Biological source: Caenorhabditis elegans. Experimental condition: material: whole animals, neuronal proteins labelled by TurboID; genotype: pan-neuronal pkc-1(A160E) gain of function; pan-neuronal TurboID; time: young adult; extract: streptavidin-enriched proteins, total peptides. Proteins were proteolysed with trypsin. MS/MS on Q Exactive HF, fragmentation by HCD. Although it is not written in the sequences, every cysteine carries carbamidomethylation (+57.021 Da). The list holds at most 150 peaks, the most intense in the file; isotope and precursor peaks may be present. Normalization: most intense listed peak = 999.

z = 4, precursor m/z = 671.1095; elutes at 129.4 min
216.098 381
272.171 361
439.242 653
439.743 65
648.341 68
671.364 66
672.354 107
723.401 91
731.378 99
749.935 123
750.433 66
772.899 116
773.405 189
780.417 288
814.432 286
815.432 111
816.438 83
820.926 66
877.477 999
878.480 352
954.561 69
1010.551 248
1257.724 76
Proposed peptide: KIGESLADPVKYENLFPGFTQSLK [90%]
Mass error: -0.9 ppm
Explained intensity: 79%
Bonds covered: 6 of 23
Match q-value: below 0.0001
Protein's organism: Caenorhabditis elegans
Measured neutral mass: 2680.409 Da
Assignments: y(8) at 877.477 | y(8)^2 at 439.242 | int QS at 216.098 | y(8) M+1 at 878.480 | y(7) at 780.417 | b(8) at 814.432 | b(10) at 1010.551 | b(14)^2 M+1 at 773.405 | b(14)^2 at 772.899 | b(8) M+1 at 815.432 | y(6) at 723.401 | b(8) M+2 at 816.438 | b(15)-NH3^2 at 820.926 | y(8)^2 M+1 at 439.743